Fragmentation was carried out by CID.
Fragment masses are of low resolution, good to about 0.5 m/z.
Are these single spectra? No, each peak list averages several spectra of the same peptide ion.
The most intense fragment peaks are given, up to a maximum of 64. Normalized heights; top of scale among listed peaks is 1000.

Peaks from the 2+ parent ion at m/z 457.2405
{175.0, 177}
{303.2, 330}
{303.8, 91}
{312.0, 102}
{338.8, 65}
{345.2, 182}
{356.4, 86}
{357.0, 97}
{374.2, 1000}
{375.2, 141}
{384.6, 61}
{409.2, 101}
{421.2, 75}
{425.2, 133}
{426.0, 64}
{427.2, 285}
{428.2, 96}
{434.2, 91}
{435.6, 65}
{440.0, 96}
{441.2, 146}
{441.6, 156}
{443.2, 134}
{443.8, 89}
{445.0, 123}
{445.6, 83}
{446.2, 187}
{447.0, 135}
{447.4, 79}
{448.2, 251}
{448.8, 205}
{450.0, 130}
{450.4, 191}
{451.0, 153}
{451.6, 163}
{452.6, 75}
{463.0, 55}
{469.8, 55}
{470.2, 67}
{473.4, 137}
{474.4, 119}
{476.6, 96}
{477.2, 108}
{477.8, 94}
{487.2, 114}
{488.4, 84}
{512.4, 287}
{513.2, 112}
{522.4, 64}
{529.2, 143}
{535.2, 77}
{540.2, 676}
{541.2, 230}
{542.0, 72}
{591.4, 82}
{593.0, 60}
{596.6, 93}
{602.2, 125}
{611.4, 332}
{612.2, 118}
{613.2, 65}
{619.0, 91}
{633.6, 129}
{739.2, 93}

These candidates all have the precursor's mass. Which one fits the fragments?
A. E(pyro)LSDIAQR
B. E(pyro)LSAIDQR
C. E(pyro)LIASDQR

A - E(pyro)LSDIAQR. How many b and y ions match? 11 for A, 7 for B and 6 for C.

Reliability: very high, 99%
Peaks accounted for:
mz,ion
175.0,y1
303.2,y2
345.2,y6++
374.2,y3
375.2,y3 M+1
409.2,b4-H2O
427.2,b4
428.2,b4 M+1
448.2,parent-H2O++
470.2,y4-NH3
487.2,y4
522.4,b5-H2O
540.2,b5
541.2,b5 M+1
602.2,y5
611.4,b6